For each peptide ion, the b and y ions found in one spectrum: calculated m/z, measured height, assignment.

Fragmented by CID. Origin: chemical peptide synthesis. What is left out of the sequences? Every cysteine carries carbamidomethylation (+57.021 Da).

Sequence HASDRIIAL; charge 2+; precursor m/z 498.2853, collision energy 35
432.738 (100%) [b(8)++]
787.467 (92%) [y(7)]
397.219 (87%) [b(7)++]
209.103 (49%) [b(2)]
858.504 (47%) [y(8)]
340.677 (22%) [b(6)++]
585.408 (14%) [y(5)]
793.432 (12%) [b(7)]
284.135 (9%) [b(5)++]
411.162 (8%) [b(4)]
700.435 (8%) [y(6)]
680.347 (7%) [b(6)]
864.469 (6%) [b(8)]
203.139 (5%) [y(2)]
296.135 (2%) [b(3)]
567.263 (2%) [b(5)]

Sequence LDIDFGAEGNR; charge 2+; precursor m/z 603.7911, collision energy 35
865.380 (100%) [y(8)]
750.353 (96%) [y(7)]
489.736 (68%) [y(9)++]
346.183 (59%) [y(3)]
457.229 (51%) [b(4)]
475.226 (45%) [y(4)]
978.464 (43%) [y(9)]
546.263 (30%) [y(5)]
861.399 (29%) [b(8)]
732.356 (28%) [b(7)]
229.118 (22%) [b(2)]
375.680 (15%) [y(7)++]
661.319 (15%) [b(6)]
342.202 (13%) [b(3)]
547.249 (8%) [y(10)++]
1032.463 (6%) [b(10)]
1093.491 (6%) [y(10)]
289.162 (5%) [y(2)]
918.420 (4%) [b(9)]
433.194 (3%) [y(8)++]
175.119 (2%) [y(1)]

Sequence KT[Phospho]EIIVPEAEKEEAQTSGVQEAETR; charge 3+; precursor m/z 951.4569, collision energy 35
1044.988 (100%) [y(19)++]
1151.064 (41%) [y(21)++]
764.395 (29%) [b(6)]
889.437 (28%) [y(8)]
1094.522 (28%) [y(20)++]
1077.517 (22%) [y(10)]
976.469 (19%) [y(9)]
733.348 (17%) [y(6)]
832.416 (15%) [y(7)]
824.398 (13%) [b(14)++]
931.940 (12%) [y(17)++]
1061.528 (12%) [b(9)]
1272.127 (12%) [y(23)++]
1276.613 (12%) [y(12)]
888.427 (11%) [b(15)++]
1205.576 (11%) [y(11)]
1207.606 (11%) [y(22)++]
896.421 (10%) [y(16)++]
665.327 (9%) [b(5)]
831.900 (9%) [y(15)++]
861.448 (9%) [b(7)]
1289.102 (9%) [b(23)++]
439.159 (8%) [b(3)]
476.246 (8%) [y(4)]
767.853 (8%) [y(14)++]
552.243 (7%) [b(4)]
605.289 (7%) [y(5)]
638.810 (7%) [y(12)++]
788.879 (7%) [b(13)++]
1060.512 (7%) [b(19)++]
1189.062 (7%) [b(21)++]
539.262 (6%) [y(10)++]
938.951 (6%) [b(16)++]
982.467 (6%) [b(17)++]
1362.634 (6%) [y(24)++]
1534.698 (5%) [y(14)]
276.167 (4%) [y(2)]
495.749 (4%) [b(8)++]
724.358 (4%) [b(12)++]
996.461 (4%) [y(18)++]
1124.541 (4%) [b(20)++]
1190.570 (4%) [b(10)]
367.177 (3%) [y(6)++]
405.209 (3%) [y(3)]
531.268 (3%) [b(9)++]
659.836 (3%) [b(11)++]
990.491 (3%) [b(8)]
1405.655 (3%) [y(13)]
310.116 (2%) [b(2)]
416.712 (2%) [y(7)++]
445.222 (2%) [y(8)++]
603.291 (2%) [y(11)++]
703.331 (2%) [y(13)++]
1010.977 (2%) [b(18)++]
1224.581 (2%) [b(22)++]
1339.626 (2%) [b(24)++]
431.228 (1%) [b(7)++]
1447.708 (1%) [b(12)]
1576.751 (1%) [b(13)]
1662.793 (1%) [y(15)]

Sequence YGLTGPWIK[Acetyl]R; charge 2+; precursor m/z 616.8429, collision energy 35
798.462 (100%) [y(6)]
741.441 (74%) [y(5)]
899.510 (58%) [y(7)]
345.224 (23%) [y(2)]
435.224 (17%) [b(4)]
492.245 (16%) [b(5)]
506.801 (14%) [y(8)++]
458.309 (13%) [y(3)]
450.259 (12%) [y(7)++]
371.224 (11%) [y(5)++]
334.176 (10%) [b(3)]
221.092 (9%) [b(2)]
589.298 (7%) [b(6)]
888.461 (7%) [b(8)]
399.735 (6%) [y(6)++]
644.388 (5%) [y(4)]
1058.567 (5%) [b(9)]
535.311 (3%) [y(9)++]
775.377 (3%) [b(7)]
1069.615 (3%) [y(9)]
1012.594 (2%) [y(8)]

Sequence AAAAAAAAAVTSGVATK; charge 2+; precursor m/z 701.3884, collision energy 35
663.367 (100%) [y(7)]
1083.579 (97%) [b(14)]
562.320 (79%) [y(6)]
475.287 (72%) [y(5)]
840.457 (72%) [b(11)]
640.341 (59%) [b(9)]
739.410 (52%) [b(10)]
762.436 (48%) [y(8)]
833.473 (48%) [y(9)]
319.198 (45%) [y(3)]
569.304 (45%) [b(8)]
904.510 (41%) [y(10)]
665.870 (38%) [y(16)++]
1255.664 (38%) [b(16)]
1154.616 (31%) [b(15)]
418.266 (28%) [y(4)]
498.267 (28%) [b(7)]
927.489 (28%) [b(12)]
975.547 (24%) [y(11)]
427.230 (21%) [b(6)]
630.351 (17%) [y(15)++]
594.833 (14%) [y(14)++]
984.511 (14%) [b(13)]
1046.584 (14%) [y(12)]
248.160 (10%) [y(2)]
356.193 (10%) [b(5)]
559.314 (10%) [y(13)++]
1117.621 (10%) [y(13)]
285.156 (7%) [b(4)]
381.721 (7%) [y(8)++]

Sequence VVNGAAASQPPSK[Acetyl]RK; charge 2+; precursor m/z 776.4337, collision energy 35
754.457 (100%) [y(6)]
969.548 (23%) [y(8)]
677.365 (17%) [y(13)++]
1040.585 (14%) [y(9)]
1111.622 (14%) [y(10)]
882.516 (10%) [y(7)]
620.344 (7%) [y(12)++]
657.404 (5%) [y(5)]
798.410 (5%) [b(9)]
726.900 (4%) [y(14)++]
556.315 (3%) [y(10)++]
583.320 (3%) [b(7)]
670.352 (3%) [b(8)]
1239.680 (3%) [y(12)]
441.246 (2%) [b(5)]
512.283 (2%) [b(6)]
703.381 (2%) [b(14)++]
303.214 (1%) [y(2)]
473.319 (1%) [y(3)]
485.277 (1%) [y(8)++]
591.833 (1%) [y(11)++]
625.330 (1%) [b(13)++]
1353.723 (1%) [y(13)]

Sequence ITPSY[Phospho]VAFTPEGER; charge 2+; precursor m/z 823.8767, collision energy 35
716.811 (100%) [y(12)++]
688.326 (21%) [y(6)]
587.278 (17%) [y(5)]
959.427 (10%) [b(8)]
835.394 (8%) [y(7)]
906.432 (7%) [y(8)]
1060.475 (6%) [b(9)]
1005.500 (5%) [y(9)]
767.335 (4%) [y(13)++]
812.359 (4%) [b(7)]
741.322 (3%) [b(6)]
1432.614 (3%) [y(12)]
624.768 (1%) [y(10)++]
642.253 (1%) [b(5)]

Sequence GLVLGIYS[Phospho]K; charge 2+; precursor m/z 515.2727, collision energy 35
647.280 (100%) [y(5)]
270.181 (53%) [b(3)]
760.364 (53%) [y(6)]
486.762 (45%) [y(8)++]
383.265 (42%) [b(4)]
477.174 (29%) [y(3)]
859.432 (25%) [y(7)]
553.371 (21%) [b(6)]
430.220 (20%) [y(7)++]
590.259 (12%) [y(4)]
440.287 (11%) [b(5)]
171.113 (10%) [b(2)]
324.144 (7%) [y(5)++]
716.434 (7%) [b(7)]
380.686 (5%) [y(6)++]
314.111 (4%) [y(2)]
883.432 (2%) [b(8)]

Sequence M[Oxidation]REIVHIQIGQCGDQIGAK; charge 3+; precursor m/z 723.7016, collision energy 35
1033.473 (100%) [y(10)]
512.274 (85%) [b(8)++]
688.362 (66%) [y(7)]
568.816 (61%) [b(9)++]
391.703 (57%) [b(6)++]
645.339 (57%) [b(5)]
1146.557 (56%) [y(11)]
782.398 (46%) [b(6)]
827.395 (44%) [b(14)++]
694.354 (40%) [y(13)++]
661.356 (38%) [b(11)++]
891.425 (34%) [b(15)++]
848.393 (33%) [y(8)]
637.812 (31%) [y(12)++]
448.245 (30%) [b(7)++]
895.482 (30%) [b(7)]
597.327 (26%) [b(10)++]
976.452 (25%) [y(9)]
1274.616 (20%) [y(12)]
516.314 (17%) [y(5)]
573.782 (17%) [y(11)++]
762.883 (16%) [y(14)++]
1011.531 (16%) [y(18)++]
1011.996 (15%) [b(18)++]
546.270 (13%) [b(4)]
741.371 (12%) [b(12)++]
275.171 (11%) [y(3)]
631.341 (11%) [y(6)]
947.967 (11%) [b(16)++]
388.255 (9%) [y(4)]
1023.540 (8%) [b(8)]
517.240 (7%) [y(10)++]
769.882 (6%) [b(13)++]
812.417 (6%) [y(15)++]
868.959 (5%) [y(16)++]
1136.625 (5%) [b(9)]
433.186 (4%) [b(3)]
488.729 (4%) [y(9)++]
1387.700 (4%) [y(13)]
258.661 (3%) [y(5)++]
424.700 (3%) [y(8)++]
218.150 (2%) [y(2)]
304.144 (2%) [b(2)]
344.685 (2%) [y(7)++]
933.481 (2%) [y(17)++]
1193.646 (2%) [b(10)]

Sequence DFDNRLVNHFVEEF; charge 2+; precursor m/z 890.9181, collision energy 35
808.379 (100%) [b(13)++]
743.857 (29%) [b(12)++]
833.405 (27%) [y(13)++]
679.336 (23%) [b(11)++]
860.426 (22%) [b(7)]
1111.528 (22%) [b(9)]
629.802 (21%) [b(10)++]
556.268 (20%) [b(9)++]
702.357 (18%) [y(11)++]
974.469 (18%) [b(8)]
1258.596 (11%) [b(10)]
807.367 (10%) [y(6)]
921.410 (10%) [y(7)]
670.308 (8%) [y(5)]
1357.665 (7%) [b(11)]
761.358 (5%) [b(6)]
648.274 (4%) [b(5)]
759.870 (4%) [y(12)++]
424.171 (2%) [y(3)]
487.738 (2%) [b(8)++]
523.240 (2%) [y(4)]
1020.479 (2%) [y(8)]
645.336 (1%) [y(10)++]
1133.563 (1%) [y(9)]